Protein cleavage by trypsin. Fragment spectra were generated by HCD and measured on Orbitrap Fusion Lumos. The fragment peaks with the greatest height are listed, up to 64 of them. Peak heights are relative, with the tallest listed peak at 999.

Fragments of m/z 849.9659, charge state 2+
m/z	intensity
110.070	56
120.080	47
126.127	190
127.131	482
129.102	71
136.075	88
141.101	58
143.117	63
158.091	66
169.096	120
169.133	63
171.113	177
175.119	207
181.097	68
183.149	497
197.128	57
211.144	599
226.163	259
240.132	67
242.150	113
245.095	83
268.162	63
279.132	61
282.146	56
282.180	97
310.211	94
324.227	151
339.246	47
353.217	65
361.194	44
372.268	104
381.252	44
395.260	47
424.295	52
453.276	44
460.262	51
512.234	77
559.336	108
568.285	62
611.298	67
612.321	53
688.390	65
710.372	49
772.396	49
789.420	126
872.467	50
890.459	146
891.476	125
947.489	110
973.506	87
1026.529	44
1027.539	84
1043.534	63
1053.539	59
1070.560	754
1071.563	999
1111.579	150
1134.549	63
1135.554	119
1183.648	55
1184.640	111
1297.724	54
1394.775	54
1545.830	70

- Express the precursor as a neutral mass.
  The calculation (m/z − 1.00728) × 2 returns 1697.917 Da.

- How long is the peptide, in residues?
  Its length is 15 residues.

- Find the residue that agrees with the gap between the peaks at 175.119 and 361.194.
  The peaks are 186.075 apart, matching tryptophan (W) with residue mass 186.079.

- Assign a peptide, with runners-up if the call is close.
  VAAPLLPM[Oxidation]TTEVVWR, confident

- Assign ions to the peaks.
  143.117,a2
158.091,y1-NH3
171.113,b2
175.119,y1
242.150,b3
361.194,y2
460.262,y3
559.336,y4
688.390,y5
772.396,y6-NH3
789.420,y6
872.467,y7-H2O
890.459,y7
973.506,y8-CH4SO
1070.560,y9-CH4SO
1071.563,y9-CH4SO 13C
1134.549,y9
1183.648,y10-CH4SO

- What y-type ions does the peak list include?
  y1, y2, y3, y4, y5, y6, y7 and y9.

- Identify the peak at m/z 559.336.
  The peak at m/z 559.336 comes from y4, that is, the last 4 residues (VVWR), charge 1+.